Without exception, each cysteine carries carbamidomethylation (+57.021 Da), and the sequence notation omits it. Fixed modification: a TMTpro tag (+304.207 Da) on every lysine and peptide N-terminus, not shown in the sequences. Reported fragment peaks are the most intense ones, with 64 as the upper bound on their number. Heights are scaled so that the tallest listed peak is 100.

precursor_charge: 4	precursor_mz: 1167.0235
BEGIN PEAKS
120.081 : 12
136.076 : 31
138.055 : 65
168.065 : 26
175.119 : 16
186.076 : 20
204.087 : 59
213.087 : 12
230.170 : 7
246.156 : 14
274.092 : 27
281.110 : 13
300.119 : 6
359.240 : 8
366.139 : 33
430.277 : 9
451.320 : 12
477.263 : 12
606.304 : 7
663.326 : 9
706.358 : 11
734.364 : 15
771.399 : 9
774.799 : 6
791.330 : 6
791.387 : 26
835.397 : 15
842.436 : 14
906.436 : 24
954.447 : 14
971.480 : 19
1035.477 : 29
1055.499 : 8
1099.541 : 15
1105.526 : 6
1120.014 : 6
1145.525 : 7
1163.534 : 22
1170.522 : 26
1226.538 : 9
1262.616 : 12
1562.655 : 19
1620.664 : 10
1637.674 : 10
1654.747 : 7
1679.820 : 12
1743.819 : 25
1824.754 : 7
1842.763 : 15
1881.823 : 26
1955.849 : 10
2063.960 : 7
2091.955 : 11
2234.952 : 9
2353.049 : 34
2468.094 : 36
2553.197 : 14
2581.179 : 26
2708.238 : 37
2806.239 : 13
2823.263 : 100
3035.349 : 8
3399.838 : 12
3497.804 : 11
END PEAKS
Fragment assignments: 175.119 y1, 246.156 y2, 359.240 y3, 430.277 y4, 706.358 y6, 835.397 y7, 906.436 y8, 1035.477 y9, 1163.534 y10, 477.263 b2, 606.304 b3, 663.326 b4, 734.364 b5, 791.387 b6, 954.447 b7, 1055.499 b8, 1170.522 b9, 1562.655 b13, 1881.823 b15, 2091.955 b17, 1120.014 b18^2+, 2468.094 b20, 2581.179 b21, 771.399 y7-64, 842.436 y8-64, 971.480 y9-64, 1099.541 y10-64, 1145.525 y10-18, 1743.819 y16-98, 2806.239 b23-18, 2063.960 a17, 2553.197 a21, 213.087 int(DP), 300.119 int(PDS), 120.081 immonium F, 136.076 immonium Y
Best match: GDEGAGYTDGYGDYRPLFDNLQDPDSVS(ph)LQEAEM(ox)EALAR
Certainty: possible
Other candidates: GDEGAGYTDGYGDYRPLFDNLQDPDS(ph)VSLQEAEM(ox)EALAR (possible)
The peaks do not settle the modification site.
Protein's organism: Rattus norvegicus
Measured neutral mass: 4664.065 Da

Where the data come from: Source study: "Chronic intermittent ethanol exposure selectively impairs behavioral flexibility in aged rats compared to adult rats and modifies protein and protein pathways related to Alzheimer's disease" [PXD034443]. The analysed material came from Rattus norvegicus. Conditions of this sample: material: hippocampus; time: young adult (8 weeks old at start); extract: phosphopeptide enrichment; tmt mix: ethanol gavage and water gavage rats; fraction: 10. Proteolytic enzyme: trypsin. What were the spectra measured on? Q Exactive HF.